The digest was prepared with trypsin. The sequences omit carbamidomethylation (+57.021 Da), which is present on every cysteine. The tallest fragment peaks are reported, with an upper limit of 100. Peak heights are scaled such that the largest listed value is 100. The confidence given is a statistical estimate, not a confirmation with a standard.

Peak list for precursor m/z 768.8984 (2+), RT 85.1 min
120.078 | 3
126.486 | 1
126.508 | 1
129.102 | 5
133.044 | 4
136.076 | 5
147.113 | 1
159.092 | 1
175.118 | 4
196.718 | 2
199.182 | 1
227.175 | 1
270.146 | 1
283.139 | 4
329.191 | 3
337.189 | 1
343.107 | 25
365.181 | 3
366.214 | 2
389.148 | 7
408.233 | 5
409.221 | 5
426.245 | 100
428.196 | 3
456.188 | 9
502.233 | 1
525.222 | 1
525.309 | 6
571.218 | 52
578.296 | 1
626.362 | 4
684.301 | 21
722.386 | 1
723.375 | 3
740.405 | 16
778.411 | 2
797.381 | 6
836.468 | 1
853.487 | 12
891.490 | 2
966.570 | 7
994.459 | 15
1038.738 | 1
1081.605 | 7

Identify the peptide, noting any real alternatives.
{"[-17.0265]-QACLDLLNTVPPGR": 0.99}

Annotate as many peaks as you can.
C(cam) immonium 133.044, y1 175.118, int(LL-CO) 199.182, int(LL) 227.175, y3 329.191, b3 343.107, int(CLD) 389.148, y4-H2O 408.233, y4-NH3 409.221, y4 426.245, a4 428.196, b4 456.188, int(CLDL) 502.233, y5 525.309, b5 571.218, y6 626.362, b6 684.301, y7-H2O 722.386, y7-NH3 723.375, y7 740.405, b7 797.381, y8-NH3 836.468, y8 853.487, y9 966.570, b9-H2O 994.459, y10 1081.605

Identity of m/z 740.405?
Assignment for m/z 740.405: y7, i.e. the last 7 residues (NTVPPGR), charge 1+.

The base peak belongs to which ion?
The peak at m/z 426.245 is assigned to y4, which represents the last 4 residues (PPGR), charge 1+.

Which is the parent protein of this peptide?
RNA helicase (SMACR_05246, A0A8S8ZUH8), residues 403 to 416.

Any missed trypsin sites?
No.